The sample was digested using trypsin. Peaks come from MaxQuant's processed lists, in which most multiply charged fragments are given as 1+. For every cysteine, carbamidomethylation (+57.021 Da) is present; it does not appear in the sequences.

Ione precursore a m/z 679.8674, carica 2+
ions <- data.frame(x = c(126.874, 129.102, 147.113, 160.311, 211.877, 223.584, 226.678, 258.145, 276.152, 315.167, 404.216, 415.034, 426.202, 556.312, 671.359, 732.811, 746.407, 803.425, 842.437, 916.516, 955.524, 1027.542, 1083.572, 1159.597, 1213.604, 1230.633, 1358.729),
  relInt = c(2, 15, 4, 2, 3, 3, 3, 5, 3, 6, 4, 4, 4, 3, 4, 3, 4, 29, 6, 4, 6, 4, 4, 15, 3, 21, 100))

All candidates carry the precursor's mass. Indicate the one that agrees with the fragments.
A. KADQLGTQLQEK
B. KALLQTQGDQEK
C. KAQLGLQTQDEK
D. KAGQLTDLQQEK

A fits best.

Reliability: very strong
Peak labels: y1 = 147.11; y2 = 276.15; y3 = 404.22; y6 = 746.41; y7 = 803.43; y8 = 916.52; y10 = 1159.60; y11 = 1230.63; b3 = 315.17; b5 = 556.31; b8 = 842.44; b9 = 955.52; b10 = 1083.57; y1-H2O = 129.10; y2-H2O = 258.15; y9-NH3 = 1027.54; y11-NH3 = 1213.60; b4-NH3 = 426.20; precursor-NH3++ = 671.36; precursor = 1358.73